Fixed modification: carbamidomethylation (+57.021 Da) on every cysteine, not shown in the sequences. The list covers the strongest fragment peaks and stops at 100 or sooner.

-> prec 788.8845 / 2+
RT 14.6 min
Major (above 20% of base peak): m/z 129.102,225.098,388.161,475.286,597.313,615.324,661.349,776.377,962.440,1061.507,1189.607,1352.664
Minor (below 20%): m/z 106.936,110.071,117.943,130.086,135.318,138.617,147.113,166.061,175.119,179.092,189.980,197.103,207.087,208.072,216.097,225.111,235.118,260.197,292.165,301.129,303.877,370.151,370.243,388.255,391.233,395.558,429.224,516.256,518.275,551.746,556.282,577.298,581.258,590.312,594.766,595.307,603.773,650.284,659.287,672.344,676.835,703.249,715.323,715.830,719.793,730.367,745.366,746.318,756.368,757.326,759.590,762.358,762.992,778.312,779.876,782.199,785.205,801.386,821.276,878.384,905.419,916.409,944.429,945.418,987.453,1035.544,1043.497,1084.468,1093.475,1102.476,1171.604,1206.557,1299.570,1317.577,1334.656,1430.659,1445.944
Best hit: SHYKVGEN[Deamidated]ADSQIK
Confidence: high
Formula: C67H105N19O25 | Calculated mass: 1575.7529 Da | Mass error: +1.0 ppm | Protein: Histone H1.0 (H1-0, P07305) | Protein positions: 56-69 | Precursor neutral mass: 1575.754 Da | Residues the ladder does not order: none
Peak labels: 147.113 y1 +K | 260.197 y2 +I | 388.255 y3 +Q | 475.286 y4 +S | 590.312 y5 +D | 661.349 y6 +A | 776.377 y7 +N[Deamidated] | 905.419 y8 +E | 962.440 y9 +G | 1061.507 y10 +V | 1189.607 y11 +K | 595.307 y11^2 | 1352.664 y12 +Y | 676.835 y12^2 | 745.366 y13^2 +H | 225.098 b2 +SH | 388.161 b3 +Y | 516.256 b4 +K | 615.324 b5 +V | 672.344 b6 +G | 801.386 b7 +E | 916.409 b8 +N[Deamidated] | 987.453 b9 +A | 1102.476 b10 +D | 551.746 b10^2 | 1317.577 b12 +SQ | 659.287 b12^2 | 1430.659 b13 +I | 715.830 b13^2 | 129.102 y1-18 | 130.086 y1-17 | 370.243 y3-18 | 944.429 y9-18 | 945.418 y9-17 | 1043.497 y10-18 | 1171.604 y11-18 | 1334.656 y12-18 | 207.087 b2-18 | 370.151 b3-18 | 597.313 b5-18 | 1084.468 b10-18 | 1299.570 b12-18 | 650.284 b12-18^2 | 197.103 a2 | 779.876 prec-18^2 | 216.097 internal SQ | 292.165 internal YK | 301.129 internal HY | 391.233 internal YKV | 429.224 internal HYK | 110.071 immonium H

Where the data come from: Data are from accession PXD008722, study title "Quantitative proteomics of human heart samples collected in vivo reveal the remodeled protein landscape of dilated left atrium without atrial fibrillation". Organism: Homo sapiens. Cleavage enzyme: trypsin. For these measurements the instrument was Q Exactive and fragmentation was done by HCD.